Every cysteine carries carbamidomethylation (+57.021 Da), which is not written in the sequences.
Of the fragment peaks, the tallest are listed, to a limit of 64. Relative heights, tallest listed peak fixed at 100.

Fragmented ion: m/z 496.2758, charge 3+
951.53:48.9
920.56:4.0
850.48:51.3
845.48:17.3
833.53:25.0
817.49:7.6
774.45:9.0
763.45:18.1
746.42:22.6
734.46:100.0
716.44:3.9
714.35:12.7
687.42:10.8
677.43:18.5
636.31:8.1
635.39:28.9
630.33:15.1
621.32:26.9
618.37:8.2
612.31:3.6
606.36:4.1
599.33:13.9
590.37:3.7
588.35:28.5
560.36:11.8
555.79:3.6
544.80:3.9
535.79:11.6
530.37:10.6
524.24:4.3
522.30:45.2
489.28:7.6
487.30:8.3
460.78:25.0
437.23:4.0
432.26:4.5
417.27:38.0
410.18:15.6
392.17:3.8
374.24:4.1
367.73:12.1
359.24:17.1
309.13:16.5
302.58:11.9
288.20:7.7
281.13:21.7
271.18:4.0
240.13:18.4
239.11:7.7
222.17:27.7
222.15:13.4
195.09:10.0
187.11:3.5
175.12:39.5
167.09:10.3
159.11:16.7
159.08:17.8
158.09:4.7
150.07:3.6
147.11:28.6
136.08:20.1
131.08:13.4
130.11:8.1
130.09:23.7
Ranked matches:
- VKGGGHTSQIYAIR, very strong
Modifications: none
Calculated mass: 1485.8052 Da
Bonds covered: 10 of 13
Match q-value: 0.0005
Residues whose order the peaks leave open: V1-K2
Matched peaks:
136.08  Imm-Y
158.09  y1-17
175.12  y1
271.18  y2-17
288.20  y2
309.13  int(GGGH)
359.24  y3
522.30  y4
535.79  y9-18^2+
544.80  y9^2+
555.79  b11-18^2+
618.37  y5-17
621.32  y12-18^2+
630.33  y12^2+
635.39  y5
746.42  y6-17
763.45  y6
850.48  y7
951.53  y8
Apparently also in the isolation window: ASVGFKVGVK/2 at m/z 496.30, with y1 147.11, b2 159.08, y5 530.37, y6 677.43, y7 734.46, y8 833.53, b9 845.48, y9 920.56

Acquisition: Species sampled: Cajanus cajan. Conditions of this sample: material: leaf. Enzyme used for proteolysis: trypsin. Data were collected on Q Exactive HF.